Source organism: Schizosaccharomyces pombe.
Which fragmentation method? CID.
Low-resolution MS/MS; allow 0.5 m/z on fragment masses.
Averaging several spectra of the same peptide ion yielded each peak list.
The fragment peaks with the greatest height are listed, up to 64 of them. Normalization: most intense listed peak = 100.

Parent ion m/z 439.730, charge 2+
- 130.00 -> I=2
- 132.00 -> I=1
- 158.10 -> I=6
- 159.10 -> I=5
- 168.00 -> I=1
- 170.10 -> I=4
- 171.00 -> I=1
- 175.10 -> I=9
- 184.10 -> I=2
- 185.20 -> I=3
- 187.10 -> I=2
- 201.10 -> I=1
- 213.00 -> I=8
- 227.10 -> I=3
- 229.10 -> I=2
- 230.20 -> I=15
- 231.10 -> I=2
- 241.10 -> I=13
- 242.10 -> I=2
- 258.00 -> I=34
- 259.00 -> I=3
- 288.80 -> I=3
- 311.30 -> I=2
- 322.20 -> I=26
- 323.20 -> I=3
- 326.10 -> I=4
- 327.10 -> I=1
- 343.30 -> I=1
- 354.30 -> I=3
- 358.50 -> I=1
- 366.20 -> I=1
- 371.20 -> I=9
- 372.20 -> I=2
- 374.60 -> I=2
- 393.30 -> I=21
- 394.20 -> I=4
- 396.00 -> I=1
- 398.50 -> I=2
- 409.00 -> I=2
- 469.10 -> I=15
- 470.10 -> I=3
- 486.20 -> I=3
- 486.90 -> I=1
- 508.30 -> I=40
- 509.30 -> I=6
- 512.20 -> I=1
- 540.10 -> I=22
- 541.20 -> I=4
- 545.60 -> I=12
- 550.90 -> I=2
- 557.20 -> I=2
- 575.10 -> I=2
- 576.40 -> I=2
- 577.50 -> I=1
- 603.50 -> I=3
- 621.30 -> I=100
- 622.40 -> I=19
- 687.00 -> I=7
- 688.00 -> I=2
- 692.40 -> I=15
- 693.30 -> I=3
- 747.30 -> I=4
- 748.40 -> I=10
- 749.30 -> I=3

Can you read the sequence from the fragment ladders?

From precursor m/z 439.730 and charge 2+, the neutral mass comes to 877.445 Da.

y-ion ladder, read starting at the C-terminus, from H2O plus a proton (19.018):
y1 175.10: +156.08 = R
y2 322.20: +147.10 = F
y3 393.30: +71.10 = A
y4 508.30: +115.00 = D
y5 621.30: +113.00 = L/I
y6 692.40: +71.10 = A
What is left from the last y ion to MH+: 186.05 = W

b ions: N-terminus first, starting mass one proton (1.007):
b2 258.00: +256.99 = a mass that would fit A + W, or E + K/Q, or R + T
b3 371.20: +113.20 = L/I
b4 486.20: +115.00 = D
Last b ion to whole peptide (MH+, less water): 374.24 = an open gap

Match: WAIDAFR, calculated mass 877.445 Da. Note that the steps do not separate L from I.

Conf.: confident, 99%
Ions assigned: 175.10 (y1), 322.20 (y2), 393.30 (y3), 508.30 (y4), 621.30 (y5), 692.40 (y6), 258.00 (b2), 371.20 (b3), 486.20 (b4), 158.10 (y1-NH3), 241.10 (b2-NH3), 230.20 (a2), 372.20 (b3 iso1), 394.20 (y3 iso1), 509.30 (y4 iso1), 622.40 (y5 iso1), 693.30 (y6 iso1)